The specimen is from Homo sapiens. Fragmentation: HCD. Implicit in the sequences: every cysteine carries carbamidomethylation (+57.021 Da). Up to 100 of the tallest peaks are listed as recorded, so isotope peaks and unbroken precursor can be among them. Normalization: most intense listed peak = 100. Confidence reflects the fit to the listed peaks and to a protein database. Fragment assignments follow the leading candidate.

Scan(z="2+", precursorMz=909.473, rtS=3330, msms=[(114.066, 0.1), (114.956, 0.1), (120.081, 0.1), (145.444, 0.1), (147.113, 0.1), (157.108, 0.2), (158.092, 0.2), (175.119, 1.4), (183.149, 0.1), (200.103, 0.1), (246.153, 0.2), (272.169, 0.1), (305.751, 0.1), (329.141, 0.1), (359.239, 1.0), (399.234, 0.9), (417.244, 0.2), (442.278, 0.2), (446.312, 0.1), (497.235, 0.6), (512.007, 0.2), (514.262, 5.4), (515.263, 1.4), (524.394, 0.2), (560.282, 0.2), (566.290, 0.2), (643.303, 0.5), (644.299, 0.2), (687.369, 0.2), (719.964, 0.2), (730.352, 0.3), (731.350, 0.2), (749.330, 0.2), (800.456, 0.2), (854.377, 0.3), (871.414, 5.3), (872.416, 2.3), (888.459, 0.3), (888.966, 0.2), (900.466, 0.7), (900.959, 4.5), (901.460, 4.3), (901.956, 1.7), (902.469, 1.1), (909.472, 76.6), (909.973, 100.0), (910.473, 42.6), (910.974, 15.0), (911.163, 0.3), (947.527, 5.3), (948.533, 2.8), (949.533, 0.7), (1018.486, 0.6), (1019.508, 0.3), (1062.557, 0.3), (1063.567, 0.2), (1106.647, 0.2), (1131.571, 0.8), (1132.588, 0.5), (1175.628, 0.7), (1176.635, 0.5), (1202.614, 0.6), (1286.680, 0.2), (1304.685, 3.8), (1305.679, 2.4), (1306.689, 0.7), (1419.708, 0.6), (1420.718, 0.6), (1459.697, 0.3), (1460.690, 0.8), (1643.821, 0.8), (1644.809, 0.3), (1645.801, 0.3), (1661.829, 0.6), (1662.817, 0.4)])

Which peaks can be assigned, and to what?
175.119 y1 +R; 246.153 y2 +A; 359.239 y3 +L; 687.369 y6 +AQE; 800.456 y7 +L; 947.527 y8 +F; 1062.557 y9 +D; 1175.628 y10 +I; 1304.685 y11 +E; 1419.708 y12 +D; 1661.829 y14 +LE; 399.234 b3 +RLE; 514.262 b4 +D; 643.303 b5 +E; 871.414 b7 +ID; 1018.486 b8 +F; 1131.571 b9 +L; 566.290 b9++; 1202.614 b10 +A; 1459.697 b12 +QE; 730.352 b12++; 1643.821 b14 +LA; 157.108 y1-H2O; 158.092 y1-NH3; 1286.680 y11-H2O; 497.235 b4-NH3; 854.377 b7-NH3; 900.466 p-H2O++; 900.959 p-NH3++; 909.472 p++; 200.103 int. AQ; 120.081 F immonium; 515.263 b4 isotope; 872.416 b7 isotope; 901.460 p-NH3++ isotope; 901.956 p-NH3++ 2nd isotope; 909.973 p++ isotope; 910.473 p++ 2nd isotope; 910.974 p++ 3rd isotope; 948.533 y8 isotope; 949.533 y8 2nd isotope; 1063.567 y9 isotope; 1176.635 y10 isotope; 1305.679 y11 isotope; 1306.689 y11 2nd isotope; 1420.718 y12 isotope

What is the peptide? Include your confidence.
RLEDEIDFLAQELAR
Conf.: very high, 99%

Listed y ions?
y1, y2, y3, y6, y7, y8, y9, y10, y11, y12 and y14.